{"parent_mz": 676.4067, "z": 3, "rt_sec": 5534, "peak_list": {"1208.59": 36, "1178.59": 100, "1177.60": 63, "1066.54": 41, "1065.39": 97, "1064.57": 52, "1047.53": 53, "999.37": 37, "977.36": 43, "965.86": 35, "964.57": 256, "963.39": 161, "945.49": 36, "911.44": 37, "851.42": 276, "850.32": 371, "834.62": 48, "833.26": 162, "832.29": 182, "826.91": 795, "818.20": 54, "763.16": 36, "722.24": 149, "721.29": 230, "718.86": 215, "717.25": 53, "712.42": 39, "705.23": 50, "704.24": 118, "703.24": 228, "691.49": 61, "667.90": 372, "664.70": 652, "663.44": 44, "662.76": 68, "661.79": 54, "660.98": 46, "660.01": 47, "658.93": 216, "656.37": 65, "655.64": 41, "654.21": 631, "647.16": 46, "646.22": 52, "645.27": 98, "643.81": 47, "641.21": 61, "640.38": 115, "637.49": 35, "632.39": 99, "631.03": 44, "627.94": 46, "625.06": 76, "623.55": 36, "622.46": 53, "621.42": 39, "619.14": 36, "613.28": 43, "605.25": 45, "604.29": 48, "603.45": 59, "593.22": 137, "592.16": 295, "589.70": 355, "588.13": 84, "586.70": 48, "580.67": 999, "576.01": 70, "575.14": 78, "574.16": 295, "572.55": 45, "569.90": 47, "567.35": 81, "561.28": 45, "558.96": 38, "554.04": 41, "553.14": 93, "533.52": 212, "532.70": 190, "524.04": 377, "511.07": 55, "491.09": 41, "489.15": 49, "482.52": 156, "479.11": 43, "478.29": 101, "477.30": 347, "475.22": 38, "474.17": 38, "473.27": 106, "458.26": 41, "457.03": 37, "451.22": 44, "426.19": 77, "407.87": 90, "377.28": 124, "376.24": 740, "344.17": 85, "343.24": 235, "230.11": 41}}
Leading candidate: [+229.1629]-LPLSPIITLEEDTK[+229.1629]
How sure: 0.99
Next best: none
Modified residues: a TMT 6/10/11-plex tag on the N-terminus and a TMT 6/10/11-plex tag on K14
Chemical formula: C87[13C]8H161N17[15N]2O28
Monoisotopic mass: 2026.1968 Da
Precursor mass error: +0.7 ppm
Intensity explained: 47%
Backbone bonds with an ion: 9 of 13
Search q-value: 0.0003
Protein match: NHS-like protein 2 (NHSL2, Q5HYW2)
Taxon: Homo sapiens
Neutral mass: 2026.198 Da
Annotated peaks: 343.24 b1 | 376.24 y1 | 377.28 y1 13C | 477.30 y2 | 478.29 y2 13C | 482.52 b7^2 or y6^2 | 532.70 y7^2 or b8^2 | 553.14 b3 | 554.04 b3 13C | 574.16 y3-18 | 575.14 y3-18 13C | 589.70 y8^2 or b9^2 | 592.16 y3 | 593.22 y3 13C | 640.38 b4 | 641.21 b4 13C | 654.21 b10^2 | 703.24 y4-18 | 704.24 y4-18 13C | 718.86 b11^2 | 721.29 y4 | 826.91 b13^2 | 832.29 y5-18 or b6-18 | 850.32 y5 | 963.39 y6

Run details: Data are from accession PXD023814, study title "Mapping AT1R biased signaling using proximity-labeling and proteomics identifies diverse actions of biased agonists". Sample from Homo sapiens. Sample conditions: material: cells (streptavidin-enriched proximity-labeled proteins); genotype: doxycycline-inducible AT1R-APEX overexpression; extract: biotin-streptavidin enrichment; method: TMT multiplexed labeling, Orbitrap. Cleavage enzyme: trypsin. Fragmentation by CID. Fragment m/z values are accurate only to about 0.5.